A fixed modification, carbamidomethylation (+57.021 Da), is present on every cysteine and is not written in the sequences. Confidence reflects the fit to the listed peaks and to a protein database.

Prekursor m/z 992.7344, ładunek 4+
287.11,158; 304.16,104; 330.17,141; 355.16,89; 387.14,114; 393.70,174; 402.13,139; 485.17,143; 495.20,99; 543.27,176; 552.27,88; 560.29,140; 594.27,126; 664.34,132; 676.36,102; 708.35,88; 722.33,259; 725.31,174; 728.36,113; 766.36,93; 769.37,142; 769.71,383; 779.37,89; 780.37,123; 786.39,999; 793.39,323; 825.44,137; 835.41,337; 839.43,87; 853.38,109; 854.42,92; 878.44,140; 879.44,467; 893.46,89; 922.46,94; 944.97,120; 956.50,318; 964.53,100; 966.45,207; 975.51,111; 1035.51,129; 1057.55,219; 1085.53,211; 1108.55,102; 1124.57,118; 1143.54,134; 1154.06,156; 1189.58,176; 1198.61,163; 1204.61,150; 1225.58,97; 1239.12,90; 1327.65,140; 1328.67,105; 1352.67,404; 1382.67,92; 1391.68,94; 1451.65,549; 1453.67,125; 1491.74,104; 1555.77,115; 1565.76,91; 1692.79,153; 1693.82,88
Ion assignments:
560.29 → y4
786.39 → y6
393.70 → y6++
956.50 → y8
1057.55 → y9
1204.61 → y10
1491.74 → y13
825.44 → b7
1124.57 → b10
769.37 → b13++
944.97 → b16++
1154.06 → b20++
769.71 → b20+++
1189.58 → b21++
793.39 → b21+++
1239.12 → b22++
1382.67 → b25++
543.27 → y4-NH3
304.16 → b5-H2O++
330.17 → int(EIS)
355.16 → int(PEQ)
Peptide call: ERPEISLPSDFEHTIHVGFDAVTGEFTGIPEQWAR
Confidence: fairly confident, 90%
Formula: C179H263N47O56
Backbone bonds with an ion: 12 of 34
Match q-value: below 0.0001
Protein: non-specific serine/threonine protein kinase (PAK3, A0ABI7XBY6)
Residues: 66-100
Measured neutral mass: 3966.908 Da
Order taken from the database: E1-L7, P8-D10, F11-H13, T14-H16, V17-D20, T23-E25, G28-I29, P30-E31, Q32-R35

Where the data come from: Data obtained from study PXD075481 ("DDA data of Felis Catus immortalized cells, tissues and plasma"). Sample from Felis catus. Sample details: material: brain tissue; health: healthy. The peptides come from proteins digested with trypsin. Instrument used: Q Exactive HF. Fragmentation used: HCD.